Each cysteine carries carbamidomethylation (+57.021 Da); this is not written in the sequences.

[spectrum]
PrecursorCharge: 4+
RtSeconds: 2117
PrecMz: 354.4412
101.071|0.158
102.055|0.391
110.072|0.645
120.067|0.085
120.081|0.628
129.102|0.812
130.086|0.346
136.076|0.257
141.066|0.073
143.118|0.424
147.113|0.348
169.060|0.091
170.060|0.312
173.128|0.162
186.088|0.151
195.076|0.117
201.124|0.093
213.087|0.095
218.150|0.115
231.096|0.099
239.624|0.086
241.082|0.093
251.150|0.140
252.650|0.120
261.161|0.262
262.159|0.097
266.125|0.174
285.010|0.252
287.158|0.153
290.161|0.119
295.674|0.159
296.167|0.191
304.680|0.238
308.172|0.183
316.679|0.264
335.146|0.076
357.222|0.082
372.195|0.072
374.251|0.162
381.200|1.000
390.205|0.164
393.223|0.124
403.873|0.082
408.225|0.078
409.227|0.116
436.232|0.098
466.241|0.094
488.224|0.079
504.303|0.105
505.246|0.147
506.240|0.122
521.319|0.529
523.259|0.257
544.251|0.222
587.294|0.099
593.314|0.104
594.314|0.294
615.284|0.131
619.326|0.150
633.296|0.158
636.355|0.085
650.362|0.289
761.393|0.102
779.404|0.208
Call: GLHQSIEEFRAK [99%]
PTMs: none
Chemical formula: C62H99N19O19
Mass error: -0.5 ppm
Share of listed intensity explained: 64%
Cleavages seen: 9 of 11
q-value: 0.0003
Protein: Plectin (PLEC, Q15149)
Protein's organism: Homo sapiens
Observed mass: 1413.736 Da
Order taken from the database: G1-H3
Identified fragments:
- 101.071: Q immonium
- 102.055: E immonium
- 110.072: H immonium
- 120.081: F immonium
- 129.102: y1-H2O
- 130.086: y1-NH3
- 143.118: a2
- 147.113: y1
- 201.124: y2-NH3
- 218.150: y2
- 251.150: LH internal
- 252.650: y4-NH3++
- 261.161: y4++
- 266.125: HQ internal
- 290.161: b3-H2O
- 308.172: b3
- 316.679: y5-H2O++
- 357.222: y3-NH3
- 374.251: y3
- 381.200: y6-H2O++
- 390.205: y6++
- 436.232: b4
- 466.241: LHQS internal
- 505.246: b5-H2O
- 506.240: b5-NH3
- 521.319: y4
- 523.259: b5
- 650.362: y5
- 761.393: y6-H2O
- 779.404: y6

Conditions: The material is from Homo sapiens. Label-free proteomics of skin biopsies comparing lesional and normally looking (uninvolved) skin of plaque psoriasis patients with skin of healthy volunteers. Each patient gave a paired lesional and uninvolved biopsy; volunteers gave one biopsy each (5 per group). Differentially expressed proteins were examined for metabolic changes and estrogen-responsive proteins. Recorded for this sample: material: healthy skin; clinical group: healthy volunteer. The protease used was trypsin. The peptide ions were fragmented by HCD; the mass spectrometer was Q Exactive.